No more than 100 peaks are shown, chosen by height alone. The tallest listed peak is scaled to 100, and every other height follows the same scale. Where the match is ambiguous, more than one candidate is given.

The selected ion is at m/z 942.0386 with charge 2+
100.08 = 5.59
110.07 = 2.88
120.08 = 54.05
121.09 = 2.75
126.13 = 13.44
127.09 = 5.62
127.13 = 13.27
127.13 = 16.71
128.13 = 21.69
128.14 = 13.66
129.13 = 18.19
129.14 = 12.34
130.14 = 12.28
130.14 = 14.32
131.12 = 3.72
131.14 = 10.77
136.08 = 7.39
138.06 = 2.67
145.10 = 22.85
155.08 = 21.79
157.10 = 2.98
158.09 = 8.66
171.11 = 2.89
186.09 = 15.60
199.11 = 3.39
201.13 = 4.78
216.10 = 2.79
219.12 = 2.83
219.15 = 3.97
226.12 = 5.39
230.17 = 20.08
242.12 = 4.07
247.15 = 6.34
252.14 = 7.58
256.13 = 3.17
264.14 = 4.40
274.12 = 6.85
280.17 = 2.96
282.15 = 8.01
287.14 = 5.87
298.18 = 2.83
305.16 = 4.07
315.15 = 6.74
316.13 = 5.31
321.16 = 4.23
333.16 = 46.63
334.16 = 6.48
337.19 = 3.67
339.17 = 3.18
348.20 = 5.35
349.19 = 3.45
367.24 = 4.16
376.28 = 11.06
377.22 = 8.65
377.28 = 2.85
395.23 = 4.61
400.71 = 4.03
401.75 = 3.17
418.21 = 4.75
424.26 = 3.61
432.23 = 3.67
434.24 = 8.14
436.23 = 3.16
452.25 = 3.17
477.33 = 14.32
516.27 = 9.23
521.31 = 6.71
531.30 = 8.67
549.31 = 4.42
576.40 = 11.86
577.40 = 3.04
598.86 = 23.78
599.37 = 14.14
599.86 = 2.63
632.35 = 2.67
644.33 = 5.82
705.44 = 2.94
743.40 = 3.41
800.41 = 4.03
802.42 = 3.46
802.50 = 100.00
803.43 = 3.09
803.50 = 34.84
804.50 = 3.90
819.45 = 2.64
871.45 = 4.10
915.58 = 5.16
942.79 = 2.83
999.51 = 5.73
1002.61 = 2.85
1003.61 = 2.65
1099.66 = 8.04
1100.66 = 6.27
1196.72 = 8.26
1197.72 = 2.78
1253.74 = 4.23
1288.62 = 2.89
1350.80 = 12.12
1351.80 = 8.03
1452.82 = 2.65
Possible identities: {"NAFVTPGPPSIPEVTK[+229.1629]": 0.99}
Modified residues: a TMT 6/10/11-plex tag on K16; Formula: C84[13C]4H140N19[15N]O25; Monoisotopic mass: 1882.0403 Da; Error: +11.9 ppm; Share of listed intensity explained: 79%; Bond coverage: 14 of 15; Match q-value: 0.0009; Protein: Titin (Ttn, A2ASS6); Residues: 28850-28865; Neutral mass: 1882.063 Da
Peaks accounted for: 376.28 y1, 477.33 y2, 576.40 y3, 705.44 y4, 802.50 y5, 915.58 y6, 1002.61 y7, 1099.66 y8, 1196.72 y9, 598.86 y9 2+, 1253.74 y10, 1350.80 y11, 186.09 b2, 333.16 b3, 432.23 b4, 315.15 b3-H2O, 316.13 b3-NH3, 158.09 a2, 305.16 a3, 127.09 PG-CO internal, 155.08 PG internal, 171.11 TP-CO internal, 199.11 TP internal, 201.13 VT internal, 219.12 AF internal, 219.15 FV-CO internal, 247.15 FV internal, 252.14 PGP internal, 256.13 TPG internal, 264.14 PPS-H2O internal, 280.17 VTP-H2O internal, 282.15 PPS internal, 298.18 VTP internal, 339.17 GPPS internal, 348.20 FVT internal, 349.19 PGPP internal, 395.23 PPSI internal, 436.23 PGPPS internal, 549.31 PGPPSI internal, 120.08 Imm-F, 230.17 cleaved tag, 126.13 reporter ion, 127.13 reporter ion, 127.13 reporter ion, 128.13 reporter ion, 128.14 reporter ion, 129.13 reporter ion, 129.14 reporter ion, 130.14 reporter ion, 130.14 reporter ion, 131.14 reporter ion, 121.09 Imm-F isotope, 334.16 b3 isotope, 377.28 y1 isotope, 577.40 y3 isotope, 599.37 y9 2+ isotope, 599.86 y9 2+ 2nd isotope, 803.50 y5 isotope, 804.50 y5 2nd isotope, 1003.61 y7 isotope, 1100.66 y8 isotope, 1197.72 y9 isotope, 1351.80 y11 isotope

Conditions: Protease for the digest: trypsin. The measurements used Q Exactive as the mass spectrometer and HCD for fragmentation.